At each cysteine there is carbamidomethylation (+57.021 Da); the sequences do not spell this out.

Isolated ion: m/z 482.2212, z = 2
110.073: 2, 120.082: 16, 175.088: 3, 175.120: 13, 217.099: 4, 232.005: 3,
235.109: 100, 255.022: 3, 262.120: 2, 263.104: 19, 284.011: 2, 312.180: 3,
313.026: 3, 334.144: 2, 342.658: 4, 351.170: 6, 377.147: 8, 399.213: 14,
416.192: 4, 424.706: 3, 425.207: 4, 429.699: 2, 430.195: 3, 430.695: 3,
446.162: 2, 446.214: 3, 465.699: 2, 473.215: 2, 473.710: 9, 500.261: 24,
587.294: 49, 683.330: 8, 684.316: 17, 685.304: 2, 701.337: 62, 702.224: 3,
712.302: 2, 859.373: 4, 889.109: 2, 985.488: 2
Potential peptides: {"DFNSTSHR": "secure, 99%"}
Molecular formula: C39H58N14O15 | Monoisotopic mass: 962.4206 Da | Precursor error: +7.5 ppm | Matched intensity: 87% | Protein match: Centrosomal protein 43 (CEP43, O95684) | Residues the ladder does not order: none
Ion assignments: 110.073 = imm H; 120.082 = imm F; 175.120 = y(1); 235.109 = a(2); 262.120 = internal-FN; 263.104 = b(2); 312.180 = y(2); 342.658 = y(6)-NH3++; 351.170 = y(6)++; 377.147 = b(3); 399.213 = y(3); 416.192 = y(7)-NH3++; 424.706 = y(7)++; 473.215 = parent-H2O++; 473.710 = parent-NH3++; 500.261 = y(4); 587.294 = y(5); 683.330 = y(6)-H2O; 684.316 = y(6)-NH3; 701.337 = y(6)

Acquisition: Origin (species): Homo sapiens. Ions fragmented via HCD.